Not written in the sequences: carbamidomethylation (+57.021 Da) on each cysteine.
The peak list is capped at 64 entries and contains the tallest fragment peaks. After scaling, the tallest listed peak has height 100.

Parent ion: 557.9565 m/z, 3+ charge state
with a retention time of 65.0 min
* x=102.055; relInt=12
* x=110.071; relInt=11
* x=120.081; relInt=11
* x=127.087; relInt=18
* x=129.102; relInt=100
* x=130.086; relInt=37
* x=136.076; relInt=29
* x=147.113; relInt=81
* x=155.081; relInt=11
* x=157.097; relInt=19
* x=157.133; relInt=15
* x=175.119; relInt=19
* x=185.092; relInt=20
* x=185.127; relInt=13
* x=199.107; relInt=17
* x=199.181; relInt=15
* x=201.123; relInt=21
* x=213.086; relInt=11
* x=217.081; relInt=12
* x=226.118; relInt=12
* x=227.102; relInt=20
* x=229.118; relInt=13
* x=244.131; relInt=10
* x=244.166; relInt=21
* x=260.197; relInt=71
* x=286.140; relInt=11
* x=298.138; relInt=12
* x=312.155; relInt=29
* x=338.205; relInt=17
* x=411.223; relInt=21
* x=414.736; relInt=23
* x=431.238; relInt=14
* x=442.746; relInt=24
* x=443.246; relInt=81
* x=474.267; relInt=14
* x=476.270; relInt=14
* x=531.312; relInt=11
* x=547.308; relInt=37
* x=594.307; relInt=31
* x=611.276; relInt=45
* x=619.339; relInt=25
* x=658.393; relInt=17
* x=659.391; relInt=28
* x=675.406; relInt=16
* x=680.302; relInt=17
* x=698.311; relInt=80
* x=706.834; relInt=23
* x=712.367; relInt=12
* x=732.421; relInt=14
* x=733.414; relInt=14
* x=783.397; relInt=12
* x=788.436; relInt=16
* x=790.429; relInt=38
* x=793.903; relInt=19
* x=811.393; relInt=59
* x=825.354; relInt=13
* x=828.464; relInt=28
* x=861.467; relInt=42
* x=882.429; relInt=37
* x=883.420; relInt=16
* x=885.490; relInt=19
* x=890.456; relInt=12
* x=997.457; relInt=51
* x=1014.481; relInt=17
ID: [Gln->pyro-Glu]-QREVDSLADKASEIK
Estimated confidence: 0.99
Chemical formula: C70H118N20O27
Share of listed intensity explained: 54%
Bonds covered: 9 of 14
Peaks accounted for: [(129.102, "y1-18"), (147.113, "y1"), (698.311, "b6"), (260.197, "y2"), (811.393, "b7"), (997.457, "b9"), (611.276, "b5"), (861.467, "y8"), (790.429, "y7"), (130.086, "y1-17"), (547.308, "y5"), (882.429, "b8"), (706.834, "b13^2+"), (201.123, "internal SL"), (338.205, "y6^2+"), (680.302, "b6-18"), (675.406, "y6"), (157.133, "internal LA-28"), (431.238, "y8^2+"), (476.270, "y4"), (185.127, "internal LA"), (229.118, "internal EV"), (217.081, "internal SE"), (102.055, "immonium E"), (783.397, "a7"), (244.131, "internal DK")]

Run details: Digestion of the proteins employed trypsin. Peptides were fragmented with HCD and the spectra were recorded on Orbitrap Exploris 480.